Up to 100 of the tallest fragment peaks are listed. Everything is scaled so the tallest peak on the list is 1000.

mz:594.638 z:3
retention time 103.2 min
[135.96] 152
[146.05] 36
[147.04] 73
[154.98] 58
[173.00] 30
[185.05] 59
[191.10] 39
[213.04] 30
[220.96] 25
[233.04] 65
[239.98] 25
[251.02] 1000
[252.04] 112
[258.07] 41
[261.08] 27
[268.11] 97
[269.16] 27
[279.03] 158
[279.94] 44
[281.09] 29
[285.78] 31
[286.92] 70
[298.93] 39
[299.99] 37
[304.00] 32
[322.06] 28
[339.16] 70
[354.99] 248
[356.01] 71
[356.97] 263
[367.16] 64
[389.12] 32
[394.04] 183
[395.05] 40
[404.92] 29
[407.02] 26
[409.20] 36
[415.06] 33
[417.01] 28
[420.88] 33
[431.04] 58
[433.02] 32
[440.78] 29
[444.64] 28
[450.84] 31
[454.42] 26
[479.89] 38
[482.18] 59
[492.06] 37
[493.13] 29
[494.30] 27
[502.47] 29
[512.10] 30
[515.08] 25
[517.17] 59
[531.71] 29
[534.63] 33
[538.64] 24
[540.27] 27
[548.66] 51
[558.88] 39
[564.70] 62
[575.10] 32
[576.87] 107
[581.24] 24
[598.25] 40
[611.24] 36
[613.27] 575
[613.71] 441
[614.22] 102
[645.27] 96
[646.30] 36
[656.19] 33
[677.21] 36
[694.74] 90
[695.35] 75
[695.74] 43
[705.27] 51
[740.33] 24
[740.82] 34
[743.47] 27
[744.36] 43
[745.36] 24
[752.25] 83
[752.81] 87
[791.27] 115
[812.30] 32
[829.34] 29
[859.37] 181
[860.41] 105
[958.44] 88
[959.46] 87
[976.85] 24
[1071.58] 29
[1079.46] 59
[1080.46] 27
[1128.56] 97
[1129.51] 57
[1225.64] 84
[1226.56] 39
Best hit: DYDYPGLVDVKQIEK
P(correct): 0.99
Modifications: none
Formula: C81H124N18O27
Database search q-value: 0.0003
From protein: Flavohemoprotein (hmp, P39662)
Taxon: Cupriavidus necator
Precursor neutral mass: 1780.892 Da
Residues the ladder does not order: D1-Y2, I13-E14
Peak assignments: 135.96 -> immonium Y, 147.04 -> y1, 251.02 -> a2, 258.07 -> y2-H2O, 279.03 -> b2, 389.12 -> y3, 394.04 -> b3, 395.05 -> b3 iso1, 517.17 -> y4, 613.27 -> y11^2+, 645.27 -> y5, 646.30 -> y5 iso1, 694.74 -> y12^2+, 744.36 -> y6, 745.36 -> y6 iso1, 752.81 -> y13^2+, 859.37 -> y7, 860.41 -> y7 iso1, 958.44 -> y8, 1071.58 -> y9, 1128.56 -> y10, 1129.51 -> y10 iso1, 1225.64 -> y11, 1226.56 -> y11 iso1

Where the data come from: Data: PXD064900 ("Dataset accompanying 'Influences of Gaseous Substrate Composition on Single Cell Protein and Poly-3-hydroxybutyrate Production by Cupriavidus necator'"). The sample was prepared from Cupriavidus necator H16. The sample: strain: H16 (ATCC 17699); material: cell pellet; medium: defined minimal medium DSM 55 modified. Digestion protease: trypsin. Instrument for these spectra: Orbitrap Fusion Lumos. Fragments were measured at unit resolution, so match them within 0.5 m/z.